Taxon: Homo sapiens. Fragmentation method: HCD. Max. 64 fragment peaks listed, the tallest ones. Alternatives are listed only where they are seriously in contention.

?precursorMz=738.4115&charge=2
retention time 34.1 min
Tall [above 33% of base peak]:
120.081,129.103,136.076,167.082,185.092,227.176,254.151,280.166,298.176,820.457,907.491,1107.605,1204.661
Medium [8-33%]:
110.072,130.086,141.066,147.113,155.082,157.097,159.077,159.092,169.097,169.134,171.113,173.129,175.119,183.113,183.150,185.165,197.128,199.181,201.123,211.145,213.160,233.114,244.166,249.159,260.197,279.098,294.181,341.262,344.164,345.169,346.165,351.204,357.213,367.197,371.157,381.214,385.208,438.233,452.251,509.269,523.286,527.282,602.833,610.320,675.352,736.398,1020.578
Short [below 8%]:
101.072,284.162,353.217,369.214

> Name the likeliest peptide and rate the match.
ASLPSLSPLSAASFK, confident, 99%

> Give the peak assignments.
mz,ion
820.457,y8
907.491,y9
185.092,internal PS
1204.661,y12
280.166,internal SLP-H2O
167.082,internal PS-H2O
129.103,y1-H2O
298.176,internal SLP
120.081,immonium F
1107.605,y11
254.151,b3-H2O
157.097,internal PS-CO
385.208,internal SLPS
1020.578,y10
147.113,y1
602.833,y12^2
610.320,y6
211.145,internal LP
183.150,internal LP-CO
130.086,y1-NH3
452.251,y4
381.214,y3
523.286,y5
159.077,b2
201.123,internal SL
244.166,a3
294.181,y2
173.129,internal SL-CO
141.066,b2-H2O
527.282,internal PLSAAS
183.113,internal SL-H2O
351.204,b4-H2O
438.233,b5-H2O
369.214,b4